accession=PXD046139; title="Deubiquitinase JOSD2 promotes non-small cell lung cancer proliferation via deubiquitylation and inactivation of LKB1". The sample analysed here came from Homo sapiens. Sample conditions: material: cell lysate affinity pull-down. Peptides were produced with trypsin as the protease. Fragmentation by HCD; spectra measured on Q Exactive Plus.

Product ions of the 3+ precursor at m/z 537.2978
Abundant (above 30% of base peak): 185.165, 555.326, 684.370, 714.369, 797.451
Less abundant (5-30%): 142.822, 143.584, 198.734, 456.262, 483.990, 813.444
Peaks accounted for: {"y6": 684.370, "y7": 797.451, "a2": 185.165, "y5": 555.326, "b7": 714.369, "y4": 456.262, "b8": 813.444}
Putative IDs:
  VIEASDVVLEVLD(-h2o)AR: 35%
Measured neutral mass: 1608.872 Da